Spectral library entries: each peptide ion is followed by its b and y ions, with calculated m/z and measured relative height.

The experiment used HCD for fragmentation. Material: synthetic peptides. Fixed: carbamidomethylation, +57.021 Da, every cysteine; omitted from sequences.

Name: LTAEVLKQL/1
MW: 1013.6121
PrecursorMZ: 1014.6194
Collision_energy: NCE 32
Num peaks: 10
215.139 89 b2
260.160 322 y2
388.255 595 y3
415.219 999 b4
501.340 298 y4
514.287 935 b5
600.408 148 y5
627.371 280 b6
755.466 110 b7
883.525 661 b8

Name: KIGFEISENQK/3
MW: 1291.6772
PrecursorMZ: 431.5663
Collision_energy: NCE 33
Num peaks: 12
147.113 812 y1
195.111 123 y3²⁺
242.186 106 b2
275.171 90 y2
299.208 76 b3
389.214 333 y3
446.276 135 b4
518.257 194 y4
575.319 550 b5
605.289 999 y5
688.403 86 b6
718.373 150 y6

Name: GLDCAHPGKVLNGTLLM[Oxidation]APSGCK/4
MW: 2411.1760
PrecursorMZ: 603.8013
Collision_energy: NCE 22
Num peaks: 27
147.113 34 y1
171.113 52 b2
274.628 453 y5²⁺
310.147 91 y6²⁺
364.165 21 y3
383.665 130 y7²⁺
440.207 101 y8²⁺
451.197 51 y4
496.749 27 y9²⁺
511.933 65 b15³⁺
547.273 21 y10²⁺
548.250 999 y5
549.628 126 b16³⁺
574.798 31 b11²⁺
575.783 322 y11²⁺
598.639 591 b17³⁺
619.287 412 y6
622.318 83 b18³⁺
654.266 21 b6
710.854 78 b14²⁺
748.031 152 y21³⁺
766.322 261 y7
767.396 423 b15²⁺
823.938 488 b16²⁺
879.406 41 y8
897.456 213 b17²⁺
932.974 171 b18²⁺

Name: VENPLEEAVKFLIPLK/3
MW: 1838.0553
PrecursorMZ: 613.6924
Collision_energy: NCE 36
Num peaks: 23
147.113 253 y1
229.118 540 b2
260.197 129 y2
343.161 82 b3
357.250 999 y3
429.794 14 y7²⁺
470.334 119 y4
514.847 12 y9²⁺
579.368 40 y10²⁺
583.418 47 y5
643.890 111 y11²⁺
700.432 58 y12²⁺
730.486 132 y6
748.958 230 y13²⁺
805.979 46 y14²⁺
858.581 118 y7
870.501 13 y15²⁺
882.420 11 b8
957.650 61 y8
1028.687 45 y9
1157.729 80 y10
1286.772 98 y11
1399.856 12 y12

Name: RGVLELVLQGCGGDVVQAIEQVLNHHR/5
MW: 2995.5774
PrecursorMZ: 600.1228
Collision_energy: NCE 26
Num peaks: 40
175.119 86 y1
225.122 26 y3²⁺
312.178 51 y2
334.708 75 b6²⁺
384.242 288 b7²⁺
406.223 22 y10³⁺
426.282 36 b4
440.784 148 b8²⁺
448.909 89 y11³⁺
449.237 85 y3
452.249 72 y7²⁺
481.932 103 y12³⁺
516.770 90 y8²⁺
533.324 41 b10²⁺
553.297 32 y14³⁺
555.325 265 b5
563.280 62 y4
573.312 273 y9²⁺
591.311 118 y16³⁺
608.831 600 y10²⁺
613.340 36 b11²⁺
644.655 132 y17³⁺
663.662 88 y18³⁺
668.409 601 b6
672.860 999 y11²⁺
676.364 80 y5
706.348 143 y19³⁺
722.394 423 y12²⁺
727.875 246 b14²⁺
744.043 141 y20³⁺
767.477 775 b7
771.929 117 y13²⁺
775.432 42 y6
777.409 114 b15²⁺
829.442 66 y14²⁺
857.953 102 y15²⁺
880.561 199 b8
886.464 393 y16²⁺
994.990 122 y18²⁺
1008.620 69 b9

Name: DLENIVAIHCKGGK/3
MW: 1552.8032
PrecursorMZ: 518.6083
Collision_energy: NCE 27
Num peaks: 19
147.113 138 y1
204.134 33 y2
229.118 276 b2
261.156 83 y3
358.161 57 b3
400.216 55 y7²⁺
435.734 137 y8²⁺
472.204 45 b4
485.269 262 y9²⁺
541.811 180 y10²⁺
549.281 54 y5
598.832 473 y11²⁺
647.335 52 b11²⁺
663.353 999 y12²⁺
686.340 81 y6
704.356 53 b13²⁺
799.424 55 y7
870.461 91 y8
969.530 67 y9

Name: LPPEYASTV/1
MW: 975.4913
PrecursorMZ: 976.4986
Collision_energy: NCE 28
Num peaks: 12
211.144 225 b2
219.134 7 y2
306.166 9 y3
308.197 27 b3
437.239 141 b4
540.266 32 y5
600.303 252 b5
671.340 431 b6
758.372 153 b7
766.362 186 y7
859.420 135 b8
863.415 999 y8

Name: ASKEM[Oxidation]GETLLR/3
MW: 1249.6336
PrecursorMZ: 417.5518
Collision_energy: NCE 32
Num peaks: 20
159.076 120 b2
175.119 384 y1
201.147 18 y3²⁺
251.671 16 y4²⁺
287.171 19 b3
288.203 431 y2
375.160 8 b7²⁺
401.287 392 y3
416.214 58 b4
502.335 999 y4
546.790 207 y9²⁺
563.249 71 b5
590.306 321 y10²⁺
620.271 65 b6
631.377 120 y5
688.399 382 y6
749.313 20 b7
835.434 135 y7
850.361 14 b8
964.477 241 y8

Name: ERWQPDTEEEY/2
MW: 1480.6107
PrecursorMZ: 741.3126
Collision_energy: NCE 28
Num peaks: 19
182.081 349 y1
286.151 74 b2
311.124 72 y2
440.166 20 y3
457.212 41 b7²⁺
472.230 54 b3
521.733 64 b8²⁺
569.209 13 y4
586.254 86 b9²⁺
600.289 999 b4
650.776 58 b10²⁺
670.257 13 y5
697.342 29 b5
812.369 224 b6
882.336 260 y7
913.416 160 b7
1042.459 396 b8
1171.501 553 b9
1300.544 268 b10